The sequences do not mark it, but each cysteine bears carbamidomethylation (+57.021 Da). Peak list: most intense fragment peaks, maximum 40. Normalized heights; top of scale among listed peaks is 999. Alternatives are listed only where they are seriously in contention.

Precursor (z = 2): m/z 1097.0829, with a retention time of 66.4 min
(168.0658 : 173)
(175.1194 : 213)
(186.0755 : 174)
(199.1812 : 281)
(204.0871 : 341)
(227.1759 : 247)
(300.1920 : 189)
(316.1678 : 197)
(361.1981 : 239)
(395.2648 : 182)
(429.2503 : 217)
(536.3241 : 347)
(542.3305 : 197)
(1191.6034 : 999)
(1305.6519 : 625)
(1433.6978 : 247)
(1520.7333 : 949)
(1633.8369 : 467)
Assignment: LIFSVISQNPNELSDFTLR
Confidence in the match: highly likely
Monoisotopic mass: 2192.1477 Da
Error: +1.6 ppm
Explained intensity: 76%
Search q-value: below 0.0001
Neutral mass: 2192.151 Da
Order taken from the database: F3-V5, P10-D15, F16-L18
Assigned peaks: 175.12: y1 | 199.18: a2 | 227.18: b2 | 300.19: SVI internal | 536.32: y4 | 542.33: b5-H2O | 1191.60: y10 | 1305.65: y11 | 1433.70: y12 | 1520.73: y13 | 1633.84: y14

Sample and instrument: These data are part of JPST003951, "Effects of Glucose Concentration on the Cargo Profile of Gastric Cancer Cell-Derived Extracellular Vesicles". Species of origin: Mus musculus. Recorded for this sample: strain: GAN-KP gastric cancer cells; material: extracellular vesicles from conditioned medium. Digestion: trypsin. The spectra were recorded on Q Exactive.